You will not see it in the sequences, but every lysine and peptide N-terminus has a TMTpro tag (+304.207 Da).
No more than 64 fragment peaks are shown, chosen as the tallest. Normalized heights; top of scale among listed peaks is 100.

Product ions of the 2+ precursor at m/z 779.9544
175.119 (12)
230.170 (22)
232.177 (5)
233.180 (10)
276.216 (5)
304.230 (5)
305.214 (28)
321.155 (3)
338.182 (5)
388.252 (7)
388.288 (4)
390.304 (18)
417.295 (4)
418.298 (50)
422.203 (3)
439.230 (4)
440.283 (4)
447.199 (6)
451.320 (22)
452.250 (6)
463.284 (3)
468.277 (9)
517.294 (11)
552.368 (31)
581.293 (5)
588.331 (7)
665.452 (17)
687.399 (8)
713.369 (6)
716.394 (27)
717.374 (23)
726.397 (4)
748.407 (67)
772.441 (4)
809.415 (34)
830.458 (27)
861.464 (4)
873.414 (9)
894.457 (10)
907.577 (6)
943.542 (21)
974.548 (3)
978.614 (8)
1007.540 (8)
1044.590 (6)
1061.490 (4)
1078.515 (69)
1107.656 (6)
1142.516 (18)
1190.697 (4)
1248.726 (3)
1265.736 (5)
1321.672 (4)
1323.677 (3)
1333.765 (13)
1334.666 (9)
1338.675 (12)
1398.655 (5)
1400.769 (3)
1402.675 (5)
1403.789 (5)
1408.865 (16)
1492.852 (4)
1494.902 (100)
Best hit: M(+15.99)EAELITK, 0.90
Chemical formula: C56[13C]14H121N11[15N]4O21S; Calculated monoisotopic mass: 1557.8933 Da; Error: +0.6 ppm; Intensity explained: 28%; Backbone bonds with an ion: 6 of 7; Observed mass: 1557.894 Da
Peak assignments: 552.368 y2 | 305.214 cleaved tag | 830.458 b5-CH4SO | 717.374 b4-CH4SO | 451.320 y1 | 943.542 b6-CH4SO | 665.452 y3 | 517.294 b2-CH4SO | 894.457 b5 | 978.614 y6 | 1007.540 b6 | 588.331 b3-CH4SO | 907.577 y5 | 1044.590 b7-CH4SO | 1107.656 y7 | 452.250 b1 | 581.293 b2

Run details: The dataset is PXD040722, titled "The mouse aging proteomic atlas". In terms of species, the sample is from Mus musculus. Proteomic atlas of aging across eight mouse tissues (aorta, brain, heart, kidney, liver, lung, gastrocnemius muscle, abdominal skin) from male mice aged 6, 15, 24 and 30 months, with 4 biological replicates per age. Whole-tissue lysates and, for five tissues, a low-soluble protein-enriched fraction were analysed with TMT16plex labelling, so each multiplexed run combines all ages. Conditions of this sample: strain: C57BL/6J; genotype: wild type; mixed in run: ages 6, 15, 24 and 30 months. The peptides come from proteins digested with trypsin. The mass spectrometer was Orbitrap Fusion Lumos.